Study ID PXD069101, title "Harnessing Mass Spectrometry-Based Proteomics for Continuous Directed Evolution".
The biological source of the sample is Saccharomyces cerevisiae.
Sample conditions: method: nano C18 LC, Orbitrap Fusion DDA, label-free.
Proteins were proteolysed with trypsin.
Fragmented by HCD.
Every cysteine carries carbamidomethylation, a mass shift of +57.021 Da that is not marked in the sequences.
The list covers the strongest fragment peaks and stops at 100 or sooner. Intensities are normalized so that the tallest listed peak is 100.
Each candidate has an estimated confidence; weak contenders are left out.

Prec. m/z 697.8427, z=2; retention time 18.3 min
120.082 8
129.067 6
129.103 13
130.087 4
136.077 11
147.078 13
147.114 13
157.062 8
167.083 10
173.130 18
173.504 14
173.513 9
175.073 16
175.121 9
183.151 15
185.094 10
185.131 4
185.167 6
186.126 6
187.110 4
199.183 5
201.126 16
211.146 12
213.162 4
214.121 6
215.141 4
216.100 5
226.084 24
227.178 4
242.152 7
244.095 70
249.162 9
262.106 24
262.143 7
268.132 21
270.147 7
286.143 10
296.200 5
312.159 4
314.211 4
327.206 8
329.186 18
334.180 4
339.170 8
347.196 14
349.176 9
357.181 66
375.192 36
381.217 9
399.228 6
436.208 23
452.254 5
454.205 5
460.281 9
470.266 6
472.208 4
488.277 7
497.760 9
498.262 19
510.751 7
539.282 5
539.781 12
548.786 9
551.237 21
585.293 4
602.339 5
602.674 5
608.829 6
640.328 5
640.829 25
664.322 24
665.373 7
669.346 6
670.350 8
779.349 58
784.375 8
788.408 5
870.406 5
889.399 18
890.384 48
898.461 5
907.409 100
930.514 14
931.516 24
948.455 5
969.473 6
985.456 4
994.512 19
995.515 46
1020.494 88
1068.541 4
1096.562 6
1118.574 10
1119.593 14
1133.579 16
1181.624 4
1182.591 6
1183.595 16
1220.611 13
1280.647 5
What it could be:
- SSSLIQDLDSSDK (0.99)
Modifications: none
Elemental formula: C56H95N15O26
Calculated mass: 1393.6573 Da
Precursor mass error: +9.7 ppm
Cleavages seen: 11 of 12
Protein match: Nucleolar protein 58 (NOP58, Q12499)
Residues: 25-37
Species: Saccharomyces cerevisiae
Neutral mass: 1393.671 Da
Order not fixed by the main ion series: none
Ion assignments: 147.114 = y1 | 262.143 = y2 | 349.176 = y3 | 436.208 = y4 | 551.237 = y5 | 664.322 = y6 | 779.349 = y7 | 907.409 = y8 | 454.205 = y8^2+ | 1020.494 = y9 | 510.751 = y9^2+ | 1133.579 = y10 | 1220.611 = y11 | 175.073 = b2 | 262.106 = b3 | 375.192 = b4 | 488.277 = b5 | 129.103 = y1-18 | 130.087 = y1-17 | 889.399 = y8-18 | 890.384 = y8-17 | 157.062 = b2-18 | 244.095 = b3-18 | 357.181 = b4-18 | 470.266 = b5-18 | 147.078 = a2 | 347.196 = a4 | 460.281 = a5 | 173.130 = internal SL-28 | 199.183 = internal LI-28 | 201.126 = internal SL | 227.178 = internal LI | 242.152 = internal IQ | 296.200 = internal SLI-18 | 314.211 = internal SLI | 472.208 = internal QDLD